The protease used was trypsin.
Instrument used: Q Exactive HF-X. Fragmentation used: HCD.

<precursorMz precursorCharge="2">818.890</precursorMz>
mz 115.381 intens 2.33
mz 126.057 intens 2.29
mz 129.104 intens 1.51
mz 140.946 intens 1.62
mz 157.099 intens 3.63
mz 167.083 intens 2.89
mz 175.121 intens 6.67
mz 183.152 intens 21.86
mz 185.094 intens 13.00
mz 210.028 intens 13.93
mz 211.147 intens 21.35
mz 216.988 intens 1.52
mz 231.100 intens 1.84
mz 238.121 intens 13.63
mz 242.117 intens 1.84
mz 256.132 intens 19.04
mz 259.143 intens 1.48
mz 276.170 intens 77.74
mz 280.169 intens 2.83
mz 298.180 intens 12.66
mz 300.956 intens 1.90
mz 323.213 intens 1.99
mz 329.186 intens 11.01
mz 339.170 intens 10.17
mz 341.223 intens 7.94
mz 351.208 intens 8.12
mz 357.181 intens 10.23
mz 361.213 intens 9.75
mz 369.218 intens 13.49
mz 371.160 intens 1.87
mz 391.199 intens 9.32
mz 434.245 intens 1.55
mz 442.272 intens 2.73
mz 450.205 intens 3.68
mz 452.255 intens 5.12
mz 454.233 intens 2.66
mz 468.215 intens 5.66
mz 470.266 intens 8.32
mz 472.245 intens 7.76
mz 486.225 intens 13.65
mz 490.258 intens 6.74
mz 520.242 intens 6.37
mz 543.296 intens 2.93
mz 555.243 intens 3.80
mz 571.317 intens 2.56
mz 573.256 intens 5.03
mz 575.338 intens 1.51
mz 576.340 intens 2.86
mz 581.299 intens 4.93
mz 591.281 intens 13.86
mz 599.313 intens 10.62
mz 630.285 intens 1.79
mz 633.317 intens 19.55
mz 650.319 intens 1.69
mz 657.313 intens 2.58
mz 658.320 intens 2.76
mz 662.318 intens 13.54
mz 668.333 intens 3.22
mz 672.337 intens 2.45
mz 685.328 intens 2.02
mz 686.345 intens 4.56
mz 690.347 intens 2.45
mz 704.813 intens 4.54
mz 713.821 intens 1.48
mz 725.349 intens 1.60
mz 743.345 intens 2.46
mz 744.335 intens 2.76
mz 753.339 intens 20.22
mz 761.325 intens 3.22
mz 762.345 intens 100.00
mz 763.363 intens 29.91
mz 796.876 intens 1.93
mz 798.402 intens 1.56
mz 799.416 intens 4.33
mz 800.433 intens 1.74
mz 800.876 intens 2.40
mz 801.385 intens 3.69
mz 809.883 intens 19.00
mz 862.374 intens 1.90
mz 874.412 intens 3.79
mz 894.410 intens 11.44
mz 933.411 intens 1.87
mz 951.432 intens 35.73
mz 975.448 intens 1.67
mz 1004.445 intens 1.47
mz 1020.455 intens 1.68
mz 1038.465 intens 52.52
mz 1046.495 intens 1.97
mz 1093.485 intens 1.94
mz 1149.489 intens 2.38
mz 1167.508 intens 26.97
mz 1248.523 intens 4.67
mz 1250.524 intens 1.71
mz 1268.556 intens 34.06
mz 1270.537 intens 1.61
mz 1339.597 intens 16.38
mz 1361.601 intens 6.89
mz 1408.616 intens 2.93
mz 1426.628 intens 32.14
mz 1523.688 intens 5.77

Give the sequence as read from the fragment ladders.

At charge 2+, a precursor m/z of 818.890 gives a neutral mass of 1635.765 Da.

Stepping through the y ions from the C-terminus, beginning from water plus a proton (19.018):
y1 175.121: +156.103 = R
y2 276.170: +101.049 = T
y3 391.199: +115.029 = D
y4 520.242: +129.043 = E
y5 591.281: +71.039 = A
y6 662.318: +71.037 = A
y7 763.363: +101.045 = T
y? 1038.465: +275.102 = possibly M(+15.99) + Q
y? 1167.508: +129.043 = E
y? 1268.556: +101.048 = T
y? 1339.597: +71.041 = A
y? 1426.628: +87.031 = S
y? 1523.688: +97.060 = P
The whole peptide (MH+) lies 113.08 above the last y ion, matching L/I

Here is the b series, read from the N-terminus and starting from a proton (1.007):
b2 211.147: +210.140 = possibly L/I + P
b3 298.180: +87.033 = S
b4 369.218: +71.038 = A
b5 470.266: +101.048 = T
b6 599.313: +129.047 = E
b? 874.412: +275.099 = possibly M(+15.99) + Q
b? 975.448: +101.036 = T
b? 1046.495: +71.047 = A
b? 1361.601: +315.106 = possibly E + W
Step from the last b ion to MH+ less water: 257.16 = possibly R + T

That gives LPSATE<275.099>TAAEDTR; these steps do not settle the rest. Any L could be I.

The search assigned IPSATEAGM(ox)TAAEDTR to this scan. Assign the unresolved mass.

275.099: AGM(ox), 275.094 by calculation
Whole peptide: calculated 1635.741 Da, measured 1635.765.

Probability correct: 0.99
Annotated peaks: 762.345: y15++ | 276.170: y2 | 1038.465: y10 | 1268.556: y12 | 1426.628: y14 | 763.363: y7 | 1167.508: y11 | 183.152: a2 | 211.147: b2 | 753.339: y15-H2O++ | 256.132: int(PSA) | 809.883: precursor-H2O++ | 1339.597: y13 | 591.281: y5 | 486.225: int(PSATE) | 238.121: int(PSA-H2O) | 662.318: y6 | 369.218: b4 | 185.094: int(PS) | 298.180: b3 | 599.313: b6 | 357.181: int(PSAT) | 391.199: y3 | 470.266: b5 | 351.208: b4-H2O | 341.223: a4 | 1361.601: b14 | 175.121: y1 | 520.242: y4 | 1523.688: y15 | 452.255: b5-H2O | 581.299: b6-H2O | 704.813: y14-H2O++ | 874.412: b9 | 157.099: int(PS-CO) | 1408.616: y14-H2O | 167.083: int(PS-H2O) | 280.169: b3-H2O | 442.272: a5 | 571.317: a6 | 1149.489: y11-H2O | 1046.495: b11 | 231.100: int(TE) | 1020.455: y10-H2O | 975.448: b10 | 259.143: y2-NH3 | 713.821: y14++